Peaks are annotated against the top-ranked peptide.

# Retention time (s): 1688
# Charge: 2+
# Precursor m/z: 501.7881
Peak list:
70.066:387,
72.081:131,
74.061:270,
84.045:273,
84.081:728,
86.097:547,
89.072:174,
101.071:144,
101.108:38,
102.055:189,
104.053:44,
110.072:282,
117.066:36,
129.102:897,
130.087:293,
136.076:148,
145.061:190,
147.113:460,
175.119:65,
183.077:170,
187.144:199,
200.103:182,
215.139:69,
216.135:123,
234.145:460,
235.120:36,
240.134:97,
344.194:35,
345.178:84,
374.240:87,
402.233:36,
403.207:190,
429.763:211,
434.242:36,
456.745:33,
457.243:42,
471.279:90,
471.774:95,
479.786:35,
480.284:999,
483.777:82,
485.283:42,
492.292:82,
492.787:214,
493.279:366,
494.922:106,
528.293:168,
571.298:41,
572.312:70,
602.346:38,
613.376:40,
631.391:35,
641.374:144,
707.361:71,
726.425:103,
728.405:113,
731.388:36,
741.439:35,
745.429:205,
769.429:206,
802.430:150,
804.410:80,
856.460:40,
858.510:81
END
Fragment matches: 74.061 -> immonium T, 84.045 -> immonium Q-NH3, 84.081 -> immonium K-NH3, 86.097 -> immonium L/I, 101.071 -> immonium Q, 101.108 -> immonium K, 117.066 -> a1, 129.102 -> y1-H2O, 130.087 -> y1-NH3, 145.061 -> b1, 147.113 -> y1, 216.135 -> y2-H2O, 234.145 -> y2, 240.134 -> b2-H2O, 344.194 -> a3, 345.178 -> y3-NH3, 429.763 -> y7++, 485.283 -> internal-RIQS, 492.787 -> precursor-H2O++, 493.279 -> precursor-NH3++, 528.293 -> b4, 613.376 -> y5-H2O, 631.391 -> y5, 641.374 -> b5, 728.405 -> y6-NH3, 741.439 -> a6, 745.429 -> y6, 769.429 -> b6, 856.460 -> b7, 858.510 -> y7
ID: (+43.01)-TLNRIQSK
Assignment confidence: confident
Not ruled out: none
Modifications: carbamylation on the N-terminus; Chemical formula: C41H75N15O14; Calculated monoisotopic mass: 1001.5618 Da; Source protein: U5 small nuclear ribonucleoprotein 200 kDa helicase (SNRNP200, O75643); Precursor neutral mass: 1001.562 Da; Residues whose order the peaks leave open: none

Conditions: The sample is from Homo sapiens. The protein sample was treated with trypsin for digestion. Frag. method: HCD.